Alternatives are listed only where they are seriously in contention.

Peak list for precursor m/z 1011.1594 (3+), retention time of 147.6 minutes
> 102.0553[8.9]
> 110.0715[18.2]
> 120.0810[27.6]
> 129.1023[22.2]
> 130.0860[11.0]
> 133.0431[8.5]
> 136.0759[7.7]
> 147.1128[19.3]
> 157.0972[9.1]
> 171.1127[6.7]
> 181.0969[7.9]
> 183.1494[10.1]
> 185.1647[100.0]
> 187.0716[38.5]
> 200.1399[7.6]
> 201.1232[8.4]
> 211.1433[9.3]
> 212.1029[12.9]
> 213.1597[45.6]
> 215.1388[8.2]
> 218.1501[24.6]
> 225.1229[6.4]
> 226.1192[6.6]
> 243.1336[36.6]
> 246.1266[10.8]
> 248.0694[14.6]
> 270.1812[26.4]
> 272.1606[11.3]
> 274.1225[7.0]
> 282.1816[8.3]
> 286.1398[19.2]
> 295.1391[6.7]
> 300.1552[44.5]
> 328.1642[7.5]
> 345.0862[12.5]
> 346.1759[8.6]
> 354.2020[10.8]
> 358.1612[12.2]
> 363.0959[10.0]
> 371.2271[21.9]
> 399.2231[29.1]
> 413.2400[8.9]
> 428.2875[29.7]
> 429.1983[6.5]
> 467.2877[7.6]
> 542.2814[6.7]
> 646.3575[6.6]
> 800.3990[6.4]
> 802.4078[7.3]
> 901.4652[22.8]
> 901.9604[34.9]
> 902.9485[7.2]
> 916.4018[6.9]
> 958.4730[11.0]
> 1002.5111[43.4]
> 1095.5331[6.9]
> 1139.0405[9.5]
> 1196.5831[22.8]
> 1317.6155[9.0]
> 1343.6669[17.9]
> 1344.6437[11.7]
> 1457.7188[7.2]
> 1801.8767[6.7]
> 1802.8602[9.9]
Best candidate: LVGELEDSC[+57.0215]INPTFIFGHPQMMSPLAK
Match probability: 99%
Mods: carbamidomethylation on C9; Chemical formula: C135H211N33O40S3; Error: -3.0 ppm; Share of listed intensity explained: 85%; Backbone bonds with an ion: 13 of 26; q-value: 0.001; Protein: Lysine--tRNA ligase (DASC09_045030, A0AAV5QQV0); Residues: 445-471; Neutral mass: 3030.456 Da; Residues whose order the peaks leave open: L1-V2, L5-I10, P12-T13, F14-I15, G17-H18, P19-M21, M22-S23, P24-L25
Peak labels:
102.0553: Imm-E
110.0715: Imm-H
120.0810: Imm-F
129.1023: y1-18
130.0860: y1-17
133.0431: Imm-C(cam)
147.1128: y1
157.0972: internal VG
183.1494: internal PL-28
185.1647: a2
187.0716: internal GE
200.1399: y2-18
201.1232: y2-17
211.1433: internal PL
212.1029: internal NP
213.1597: b2
215.1388: internal EL-28
218.1501: y2
225.1229: internal EL-18
226.1192: internal PQ
243.1336: internal EL
246.1266: internal C[+57.0215]I-28
248.0694: internal SC[+57.0215]
270.1812: b3
274.1225: internal C[+57.0215]I
282.1816: internal PLA
286.1398: internal VGE
300.1552: internal GEL
328.1642: internal PTF-18
345.0862: internal DSC[+57.0215]-18
346.1759: internal PTF
358.1612: internal LED
363.0959: internal DSC[+57.0215]
371.2271: a4
399.2231: b4
428.2875: y4
429.1983: internal GELE
646.3575: y6
802.4078: y14^2
901.4652: y16^2
901.9604: y16^2 M+1
958.4730: y17^2
1002.5111: y9
1196.5831: y11
1343.6669: y12

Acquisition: The sample was taken from Saccharomycopsis capsularis. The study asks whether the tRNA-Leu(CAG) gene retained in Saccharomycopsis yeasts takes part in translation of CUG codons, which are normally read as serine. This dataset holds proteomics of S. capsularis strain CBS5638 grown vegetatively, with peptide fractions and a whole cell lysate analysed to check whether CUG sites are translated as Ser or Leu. Experimental condition: strain: CBS5638; material: cells; time: 3 days (vegetative growth); medium: YPD agar. Protease: trypsin. The mass spectrometer used was Q Exactive, with HCD as the fragmentation method.